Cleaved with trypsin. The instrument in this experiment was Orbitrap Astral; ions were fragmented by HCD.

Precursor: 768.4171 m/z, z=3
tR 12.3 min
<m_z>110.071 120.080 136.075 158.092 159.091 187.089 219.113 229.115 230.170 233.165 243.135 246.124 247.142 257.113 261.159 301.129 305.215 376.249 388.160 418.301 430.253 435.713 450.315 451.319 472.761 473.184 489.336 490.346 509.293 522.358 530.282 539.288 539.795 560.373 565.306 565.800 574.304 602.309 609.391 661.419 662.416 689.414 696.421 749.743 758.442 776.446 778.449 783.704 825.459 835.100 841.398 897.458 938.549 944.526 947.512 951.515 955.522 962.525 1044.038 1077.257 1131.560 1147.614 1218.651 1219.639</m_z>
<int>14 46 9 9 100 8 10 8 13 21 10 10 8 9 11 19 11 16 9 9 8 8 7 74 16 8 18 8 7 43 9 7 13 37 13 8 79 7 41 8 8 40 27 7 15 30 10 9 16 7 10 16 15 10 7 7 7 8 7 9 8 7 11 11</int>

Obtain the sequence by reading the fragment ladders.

The precursor ion at m/z 768.4171 carries charge 3+, so its neutral mass is 2302.229 Da.

The y series is read from the C-terminus and starts from water plus a proton (19.018):
y1 451.319: +432.301 = K(+304.21)
y2 522.358: +71.039 = A
y3 609.391: +87.033 = S
y4 696.421: +87.030 = S
y5 825.459: +129.038 = E
y6 938.549: +113.090 = L/I
Subtract the last y ion from the whole peptide (MH+): 1364.69 = residues left unassigned

Stepping through the b ions from the N-terminus, beginning from a proton (1.007):
b1 376.249: +375.242 = A with the terminal +304.21
b2 489.336: +113.087 = L/I
b3 560.373: +71.037 = A
b4 689.414: +129.041 = E
b5 776.446: +87.032 = S
b6 962.525: +186.079 = W
b8 1147.614: +185.089 = a mass that would fit A + N, or G + Q
b9 1218.651: +71.037 = A

Across the two ladders, b 1218.651 to the complement of y 938.549: 147.04 = F

From these steps alone: [TMTpro]-ALAESW<gap 185.089>AFLESSAK[TMTpro]. L is written for L/I.

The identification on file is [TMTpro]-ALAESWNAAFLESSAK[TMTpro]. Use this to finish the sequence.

NA weighs 185.080, for the gap of 185.089.
The whole peptide comes to 2302.245 Da, against 2302.229 measured.

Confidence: 99%
Peak labels: 159.091 (W immonium) | 451.319 (y1) | 120.080 (F immonium) | 522.358 (y2) | 609.391 (y3) | 689.414 (b4) | 560.373 (b3) | 776.446 (b5) | 696.421 (y4) | 233.165 (internal-FL-CO) | 301.129 (internal-WN) | 489.336 (b2) | 825.459 (y5) | 376.249 (b1) | 758.442 (b5-H2O) | 938.549 (y6) | 305.215 (intact tag) | 261.159 (internal-FL) | 1218.651 (b9) | 219.113 (internal-AF) | 243.135 (internal-LE) | 944.526 (b6-H2O) | 388.160 (internal-SWN) | 661.419 (a4) | 962.525 (b6) | 1147.614 (b8)